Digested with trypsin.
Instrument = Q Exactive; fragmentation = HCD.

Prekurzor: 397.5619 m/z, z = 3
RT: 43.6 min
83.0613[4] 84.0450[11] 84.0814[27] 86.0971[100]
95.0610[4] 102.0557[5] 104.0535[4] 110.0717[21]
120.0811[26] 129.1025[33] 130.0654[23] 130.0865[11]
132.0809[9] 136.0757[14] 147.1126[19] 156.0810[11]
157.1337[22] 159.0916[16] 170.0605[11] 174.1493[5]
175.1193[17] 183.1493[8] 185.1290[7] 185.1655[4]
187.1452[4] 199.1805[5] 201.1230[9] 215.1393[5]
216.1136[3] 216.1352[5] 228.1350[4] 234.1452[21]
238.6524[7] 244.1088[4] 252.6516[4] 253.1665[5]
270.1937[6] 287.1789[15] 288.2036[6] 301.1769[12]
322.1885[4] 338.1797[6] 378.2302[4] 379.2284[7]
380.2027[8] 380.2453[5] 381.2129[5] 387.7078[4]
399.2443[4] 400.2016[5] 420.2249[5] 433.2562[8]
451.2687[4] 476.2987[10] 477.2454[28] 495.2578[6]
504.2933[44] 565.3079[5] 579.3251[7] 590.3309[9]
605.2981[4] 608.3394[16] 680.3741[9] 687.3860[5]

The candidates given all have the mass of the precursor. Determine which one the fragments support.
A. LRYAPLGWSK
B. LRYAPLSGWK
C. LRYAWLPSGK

Choose A, LRYAPLGWSK. How many b and y ions does each candidate match? 11 for A, 9 for B and 6 for C.

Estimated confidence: secure
Matched peaks: 147.1126 y1; 234.1452 y2; 420.2249 y3; 477.2454 y4; 590.3309 y5; 687.3860 y6; 270.1937 b2; 433.2562 b3; 504.2933 b4; 252.6516 b4^2; 301.1769 b5^2; 129.1025 y1-18; 130.0865 y1-17; 216.1352 y2-18; 253.1665 b2-17; 476.2987 a4; 216.1136 internal GW-28; 244.1088 internal GW; 84.0814 imm. K-17; 86.0971 imm. L/I; 136.0757 imm. Y; 159.0916 imm. W